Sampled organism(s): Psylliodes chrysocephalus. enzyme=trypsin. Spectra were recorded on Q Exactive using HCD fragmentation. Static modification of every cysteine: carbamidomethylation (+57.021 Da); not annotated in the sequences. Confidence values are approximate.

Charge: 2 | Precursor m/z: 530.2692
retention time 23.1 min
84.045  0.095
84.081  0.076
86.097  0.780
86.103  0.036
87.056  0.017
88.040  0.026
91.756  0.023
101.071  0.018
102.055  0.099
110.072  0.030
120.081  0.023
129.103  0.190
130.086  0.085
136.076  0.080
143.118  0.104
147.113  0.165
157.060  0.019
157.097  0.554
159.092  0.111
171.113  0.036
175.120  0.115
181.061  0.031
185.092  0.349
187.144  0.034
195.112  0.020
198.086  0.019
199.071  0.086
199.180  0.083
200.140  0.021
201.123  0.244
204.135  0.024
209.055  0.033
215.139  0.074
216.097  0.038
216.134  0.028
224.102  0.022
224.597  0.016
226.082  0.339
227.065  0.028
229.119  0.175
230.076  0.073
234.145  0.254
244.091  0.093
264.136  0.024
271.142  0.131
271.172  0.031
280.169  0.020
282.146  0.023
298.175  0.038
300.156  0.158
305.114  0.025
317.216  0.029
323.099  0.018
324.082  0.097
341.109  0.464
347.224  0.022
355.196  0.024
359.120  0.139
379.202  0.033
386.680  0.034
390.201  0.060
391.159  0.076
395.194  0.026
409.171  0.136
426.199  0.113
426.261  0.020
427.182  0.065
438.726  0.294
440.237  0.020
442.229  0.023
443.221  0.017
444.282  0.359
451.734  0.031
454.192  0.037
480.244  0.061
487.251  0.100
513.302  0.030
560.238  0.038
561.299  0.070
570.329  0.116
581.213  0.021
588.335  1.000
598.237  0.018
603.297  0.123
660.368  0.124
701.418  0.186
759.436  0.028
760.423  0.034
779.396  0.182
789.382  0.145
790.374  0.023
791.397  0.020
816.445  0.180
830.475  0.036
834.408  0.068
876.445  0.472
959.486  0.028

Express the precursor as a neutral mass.
It is 1058.524 Da, since (m/z − 1.00728) × 2 gives that value.

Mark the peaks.
Imm-E-H2O	84.045
Imm-K-NH3	84.081
Imm-L/I	86.097
Imm-N	87.056
Imm-D	88.040
a_1	102.055
y_1-H2O	129.103
y_1-NH3	130.086
internal LG-CO	143.118
y_1	147.113
internal SP-CO	157.097
internal LG	171.113
internal SP	185.092
internal LS	201.123
a_2	216.097
y_2-H2O	216.134
b_2-H2O	226.082
b_2-NH3	227.065
internal DL	229.119
internal ND	230.076
y_2	234.145
b_2	244.091
internal SPL	298.175
b_3-H2O	341.109
internal LGSP	355.196
b_3	359.120
y_4	444.282
b_4-H2O	454.192
y_5-H2O	513.302
y_6-H2O	570.329
y_6	588.335
y_7	701.418
y_8	816.445

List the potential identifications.
ENDLGSPLSK [confident, 99%]

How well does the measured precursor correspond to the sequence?
The theoretical m/z is 530.2695, which gives an error of -0.5 ppm.

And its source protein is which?
Peptidase S1 domain-containing protein (PSYICH_LOCUS1643, A0A9P0CAT5), residues 200 to 209.

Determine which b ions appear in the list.
b2 and b3.

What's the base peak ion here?
You are looking at y_6 at m/z 588.335, which corresponds to the last 6 residues (GSPLSK), charge 1+.